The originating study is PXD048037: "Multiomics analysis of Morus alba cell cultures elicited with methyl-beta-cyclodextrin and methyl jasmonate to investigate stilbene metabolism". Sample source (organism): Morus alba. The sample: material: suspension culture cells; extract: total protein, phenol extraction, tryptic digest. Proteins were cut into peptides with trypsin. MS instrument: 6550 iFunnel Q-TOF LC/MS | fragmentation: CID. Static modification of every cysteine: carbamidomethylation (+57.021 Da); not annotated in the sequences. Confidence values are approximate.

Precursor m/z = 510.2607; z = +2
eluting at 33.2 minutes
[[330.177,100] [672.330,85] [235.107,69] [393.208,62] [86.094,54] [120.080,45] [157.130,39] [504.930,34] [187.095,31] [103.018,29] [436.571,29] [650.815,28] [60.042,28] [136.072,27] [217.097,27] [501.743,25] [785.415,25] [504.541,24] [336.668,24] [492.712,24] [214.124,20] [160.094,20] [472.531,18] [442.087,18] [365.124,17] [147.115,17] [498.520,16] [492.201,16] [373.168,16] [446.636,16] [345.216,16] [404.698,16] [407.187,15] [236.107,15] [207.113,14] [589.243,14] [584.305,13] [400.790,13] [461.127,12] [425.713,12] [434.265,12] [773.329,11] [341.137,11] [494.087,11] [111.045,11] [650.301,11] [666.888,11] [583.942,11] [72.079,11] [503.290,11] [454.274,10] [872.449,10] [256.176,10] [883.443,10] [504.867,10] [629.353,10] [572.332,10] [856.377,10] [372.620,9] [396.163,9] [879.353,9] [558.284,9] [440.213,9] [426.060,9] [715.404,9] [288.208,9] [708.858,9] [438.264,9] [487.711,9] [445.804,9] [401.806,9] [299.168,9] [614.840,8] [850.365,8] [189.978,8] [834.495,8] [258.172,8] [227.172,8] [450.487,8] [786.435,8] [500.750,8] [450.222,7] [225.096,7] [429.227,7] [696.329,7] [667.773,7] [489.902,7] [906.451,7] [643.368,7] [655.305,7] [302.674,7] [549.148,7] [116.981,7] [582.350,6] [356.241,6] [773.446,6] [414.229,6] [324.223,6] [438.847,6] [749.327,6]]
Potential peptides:
1. FSLPENANK [85%]
2. none of these [15%]
Monoisotopic mass: 1018.5084 Da
Matched intensity: 35%
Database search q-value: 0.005
Measured neutral mass: 1018.507 Da
Residues the ladder does not order: P4-N8
Peak annotations: 86.094: imm. L/I | 120.080: imm. F | 147.115: y1 | 207.113: a2 | 217.097: b2-H2O | 235.107: b2 | 330.177: b3-H2O | 336.668: y6++ | 393.208: y7++ | 501.743: prec-NH3++ | 655.305: y6-NH3 | 672.330: y6 | 785.415: y7 | 856.377: b8-NH3 | 872.449: y8